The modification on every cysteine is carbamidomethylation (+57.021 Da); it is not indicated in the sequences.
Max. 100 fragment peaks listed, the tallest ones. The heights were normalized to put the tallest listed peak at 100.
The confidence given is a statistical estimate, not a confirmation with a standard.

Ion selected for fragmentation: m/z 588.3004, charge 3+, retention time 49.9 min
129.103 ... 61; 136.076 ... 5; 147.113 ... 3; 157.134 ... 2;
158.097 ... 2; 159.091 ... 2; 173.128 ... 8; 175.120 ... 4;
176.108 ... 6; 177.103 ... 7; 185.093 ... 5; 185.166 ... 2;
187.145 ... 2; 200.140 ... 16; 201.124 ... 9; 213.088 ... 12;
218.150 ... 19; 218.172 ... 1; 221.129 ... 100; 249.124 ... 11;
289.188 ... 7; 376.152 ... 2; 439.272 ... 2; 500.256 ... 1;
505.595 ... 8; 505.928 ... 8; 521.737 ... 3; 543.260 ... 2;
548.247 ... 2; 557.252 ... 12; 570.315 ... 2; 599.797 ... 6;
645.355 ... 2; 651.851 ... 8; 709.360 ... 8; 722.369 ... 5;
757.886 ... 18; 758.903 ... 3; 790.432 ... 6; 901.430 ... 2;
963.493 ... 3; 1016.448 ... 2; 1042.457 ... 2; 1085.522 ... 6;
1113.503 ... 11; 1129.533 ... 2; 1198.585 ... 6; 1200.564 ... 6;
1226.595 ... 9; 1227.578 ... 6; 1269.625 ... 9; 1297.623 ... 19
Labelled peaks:
m/z 218.150: y2+
m/z 289.188: y3+
m/z 439.272: y8++
m/z 570.315: y10++
m/z 651.851: y11++
m/z 709.360: y12++
m/z 757.886: y13++
m/z 505.595: y13+++
m/z 249.124: b2+
m/z 1042.457: b8+
m/z 521.737: b8++
m/z 200.140: y2-H2O+
m/z 201.124: y2-NH3+
m/z 221.129: a2+
m/z 185.093: int. PD-CO
m/z 213.088: int. PD
m/z 376.152: int. PDY
m/z 136.076: imm Y
m/z 505.928: y13+++ isotope
Likeliest peptide: TFPDYFDRFTALAKA
How sure: almost certain
Calculated mass: 1761.8726 Da | Intensity explained: 52% | Protein: 3-phosphoshikimate 1-carboxyvinyltransferase (aroA, A0A1R1J4E2) | Residues: 420-434 | Neutral mass: 1761.879 Da | Residues whose order the peaks leave open: T1-F2, F6-D7, F9-L12, K14-A15

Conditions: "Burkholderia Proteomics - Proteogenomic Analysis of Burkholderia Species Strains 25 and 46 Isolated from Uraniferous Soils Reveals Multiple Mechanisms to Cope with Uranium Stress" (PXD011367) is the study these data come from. Species of origin: Burkholderia sp. H5.7(2011). Sample conditions: strain: SRS-46; genome: SAMN08567954; material: cells; treatment: untreated (no uranium); dose: 0 µM uranium; time: 1 day; medium: 4 M medium with 0.04% yeast extract. Digestion enzyme: trypsin. The spectra were recorded on Q Exactive.